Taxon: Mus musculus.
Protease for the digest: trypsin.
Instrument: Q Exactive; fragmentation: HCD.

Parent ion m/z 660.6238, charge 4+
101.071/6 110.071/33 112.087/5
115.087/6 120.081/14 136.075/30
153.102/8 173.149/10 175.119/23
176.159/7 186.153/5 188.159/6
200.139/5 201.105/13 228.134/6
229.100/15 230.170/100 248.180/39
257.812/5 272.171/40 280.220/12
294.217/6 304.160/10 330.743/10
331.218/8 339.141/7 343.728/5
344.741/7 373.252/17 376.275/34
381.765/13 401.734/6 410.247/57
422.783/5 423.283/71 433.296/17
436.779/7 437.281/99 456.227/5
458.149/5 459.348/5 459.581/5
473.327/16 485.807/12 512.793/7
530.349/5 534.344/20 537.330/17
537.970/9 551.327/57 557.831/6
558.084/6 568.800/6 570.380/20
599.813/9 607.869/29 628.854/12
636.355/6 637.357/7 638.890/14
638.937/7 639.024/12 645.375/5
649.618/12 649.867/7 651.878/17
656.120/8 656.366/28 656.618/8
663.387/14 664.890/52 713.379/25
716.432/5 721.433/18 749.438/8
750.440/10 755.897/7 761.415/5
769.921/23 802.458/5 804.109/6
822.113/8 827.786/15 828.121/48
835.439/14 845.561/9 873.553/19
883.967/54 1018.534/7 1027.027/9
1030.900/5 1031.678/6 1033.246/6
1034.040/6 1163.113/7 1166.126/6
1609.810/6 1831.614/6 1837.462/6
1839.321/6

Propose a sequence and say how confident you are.
[TMT6plex]-K[TMT6plex]TGQPMINLYTDRETGK[TMT6plex] - 0.99

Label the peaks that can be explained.
376.28 = y1 | 433.30 = y2 | 534.34 = y3 | 663.39 = y4 | 410.25 = y5^2 | 599.81 = y8^2 | 713.38 = y10^2 | 769.92 = y11^2 | 835.44 = y12^2 | 883.97 = y13^2 | 1027.03 = y16^2 | 294.22 = b1^2 | 344.74 = b2^2 | 373.25 = b3^2 | 873.55 = b4 | 437.28 = b4^2 | 485.81 = b5^2 | 551.33 = b6^2 | 607.87 = b7^2 | 664.89 = b8^2 | 721.43 = b9^2 | 645.38 = y4-H2O | 802.46 = y5-NH3 | 401.73 = y5-NH3^2 | 1018.53 = y7-NH3 | 761.42 = y11-NH3^2 | 845.56 = a4 | 656.12 = p-H2O^4 | 200.14 = int. IN-CO | 201.11 = int. PM-CO | 228.13 = int. IN | 229.10 = int. PM | 456.23 = int. PMIN | 101.07 = Q immonium | 112.09 = R-NH3 immonium | 136.08 = Y immonium | 230.17 = cleaved tag

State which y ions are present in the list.
y1, y2, y3, y4, y5, y8, y10, y11, y12, y13 and y16.

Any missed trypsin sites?
2 found, after K1 and R13.

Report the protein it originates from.
RNA-binding protein FUS (Fus, P56959), residues 309 to 325 (shared; other genes: 2).